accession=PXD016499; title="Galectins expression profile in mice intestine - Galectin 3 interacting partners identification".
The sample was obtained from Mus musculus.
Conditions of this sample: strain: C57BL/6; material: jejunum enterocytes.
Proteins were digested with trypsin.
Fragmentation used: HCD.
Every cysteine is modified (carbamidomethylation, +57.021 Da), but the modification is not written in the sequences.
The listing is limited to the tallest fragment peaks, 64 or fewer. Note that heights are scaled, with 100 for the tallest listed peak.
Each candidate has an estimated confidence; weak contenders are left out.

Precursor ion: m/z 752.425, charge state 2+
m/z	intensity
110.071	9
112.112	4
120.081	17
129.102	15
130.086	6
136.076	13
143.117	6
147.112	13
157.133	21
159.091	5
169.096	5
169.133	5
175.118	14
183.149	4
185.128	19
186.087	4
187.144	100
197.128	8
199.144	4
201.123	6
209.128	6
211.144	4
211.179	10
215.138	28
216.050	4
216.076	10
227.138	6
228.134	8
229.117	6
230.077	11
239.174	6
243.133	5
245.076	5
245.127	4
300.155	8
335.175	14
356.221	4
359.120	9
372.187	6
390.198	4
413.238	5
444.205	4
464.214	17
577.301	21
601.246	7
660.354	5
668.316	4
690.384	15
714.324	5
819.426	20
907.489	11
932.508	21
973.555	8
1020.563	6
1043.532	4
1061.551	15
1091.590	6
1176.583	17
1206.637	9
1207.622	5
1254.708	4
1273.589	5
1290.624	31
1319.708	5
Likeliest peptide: AIIDAIEEFVQKK, probability 99%
Formula: C69H114N16O21; Share of listed intensity explained: 20%; Backbone bonds with an ion: 6 of 12; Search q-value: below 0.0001; Species: Mus musculus; Precursor neutral mass: 1502.835 Da; Residues whose order the peaks leave open: A1-I2, E7-K12
Peaks accounted for: 147.112 [y1], 907.489 [y7], 1020.563 [y8], 1091.590 [y9], 1206.637 [y10], 1319.708 [y11], 660.354 [y11^2+], 185.128 [b2], 413.238 [b4], 129.102 [y1-H2O], 130.086 [y1-NH3], 157.133 [a2], 120.081 [F immonium]
Apparently also in the isolation window: TLNDELEIIEGMK, charge 2, m/z 752.88; its peaks: 215.138 [b2], 335.175 [y3], 444.205 [b4], 464.214 [y4], 577.301 [y5], 690.384 [y6], 819.426 [y7], 932.508 [y8], 1061.551 [y9], 1176.583 [y10], 1290.624 [y11]